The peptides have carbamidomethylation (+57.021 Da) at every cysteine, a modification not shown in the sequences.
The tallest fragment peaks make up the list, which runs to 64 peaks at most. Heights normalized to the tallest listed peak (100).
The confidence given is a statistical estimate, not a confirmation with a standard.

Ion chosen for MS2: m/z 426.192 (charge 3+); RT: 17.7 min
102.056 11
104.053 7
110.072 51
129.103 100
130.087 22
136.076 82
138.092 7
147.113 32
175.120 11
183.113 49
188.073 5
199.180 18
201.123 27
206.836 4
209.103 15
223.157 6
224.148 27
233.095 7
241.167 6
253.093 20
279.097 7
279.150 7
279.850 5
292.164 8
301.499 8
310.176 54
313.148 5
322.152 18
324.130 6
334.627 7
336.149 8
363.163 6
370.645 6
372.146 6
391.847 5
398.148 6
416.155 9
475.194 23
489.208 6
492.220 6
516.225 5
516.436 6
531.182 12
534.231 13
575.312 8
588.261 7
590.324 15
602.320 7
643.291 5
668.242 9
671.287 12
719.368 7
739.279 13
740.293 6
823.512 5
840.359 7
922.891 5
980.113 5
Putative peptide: EVAHDHYDYK
P(correct): 0.99
Alternative assignments: none in contention
Modifications: none
Formula: C57H77N15O19
Calculated mass: 1275.5520 Da
Backbone bonds with an ion: 6 of 9
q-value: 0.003
From protein: Exodeoxyribonuclease III (OGH68_30720, A0ABY6IEH3)
Position in protein: 114-123
Residues the ladder does not order: E1-A3, Y7-D8
Annotated peaks: a1 102.06; H immonium 110.07; y1-H2O 129.10; y1-NH3 130.09; Y immonium 136.08; y1 147.11; a2 201.12; internal AH 209.10; internal HD 253.09; internal YD 279.10; y2-H2O 292.16; y2 310.18; internal AHD 324.13; b6-H2O++ 336.15; y5++ 363.16; internal DHY 416.16; b8-H2O++ 475.19; y7++ 489.21; internal DHYD 531.18; b5-H2O 534.23; y4 588.26; b6-H2O 671.29; y6 840.36

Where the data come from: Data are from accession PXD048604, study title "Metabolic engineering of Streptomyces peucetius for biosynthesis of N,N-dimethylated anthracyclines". Taxon: Streptomyces peucetius subsp. caesius. The peptides come from proteins digested with trypsin. Recorded with HCD fragmentation (instrument: Q Exactive HF).